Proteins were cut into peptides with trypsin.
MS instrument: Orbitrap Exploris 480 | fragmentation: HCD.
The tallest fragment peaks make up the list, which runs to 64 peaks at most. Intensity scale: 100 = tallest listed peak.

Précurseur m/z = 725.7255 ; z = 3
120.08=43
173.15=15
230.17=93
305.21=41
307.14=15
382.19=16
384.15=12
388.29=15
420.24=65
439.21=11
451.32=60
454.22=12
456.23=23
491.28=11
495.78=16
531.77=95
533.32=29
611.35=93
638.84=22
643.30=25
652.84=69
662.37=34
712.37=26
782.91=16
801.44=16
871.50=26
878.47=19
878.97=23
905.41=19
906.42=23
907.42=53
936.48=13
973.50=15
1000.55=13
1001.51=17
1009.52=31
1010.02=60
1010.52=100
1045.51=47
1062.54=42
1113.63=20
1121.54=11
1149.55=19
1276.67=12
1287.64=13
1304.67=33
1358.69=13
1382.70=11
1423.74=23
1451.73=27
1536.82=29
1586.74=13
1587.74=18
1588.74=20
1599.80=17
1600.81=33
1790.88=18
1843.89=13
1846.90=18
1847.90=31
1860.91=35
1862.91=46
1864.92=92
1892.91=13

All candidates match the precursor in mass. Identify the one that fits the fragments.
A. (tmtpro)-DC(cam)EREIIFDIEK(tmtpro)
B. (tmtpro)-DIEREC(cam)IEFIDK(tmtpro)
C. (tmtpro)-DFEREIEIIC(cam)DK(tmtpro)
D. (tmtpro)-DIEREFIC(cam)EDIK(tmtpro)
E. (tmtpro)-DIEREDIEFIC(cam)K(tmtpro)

Choice E, (tmtpro)-DIEREDIEFIC(cam)K(tmtpro).

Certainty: near certain, 99%
Annotated peaks: 451.32 y_1 +K(tmtpro) | 611.35 y_2 +C(cam) | 871.50 y_4 +FI | 1000.55 y_5 +E | 1113.63 y_6 +I | 878.47 y_11^2 | 420.24 b_1 +(tmtpro)-D | 533.32 b_2 +I | 662.37 b_3 +E | 1062.54 b_6 +RED | 531.77 b_6^2 | 1304.67 b_8 +IE | 652.84 b_8^2 | 1451.73 b_9 +F | 782.91 b_10^2 +I | 801.44 b_4-17 | 1045.51 b_6-17 | 1287.64 b_8-17 | 1276.67 a_8 | 1423.74 a_9 | 120.08 imm(F) | 305.21 intact tag | 878.97 y_11^2 isotope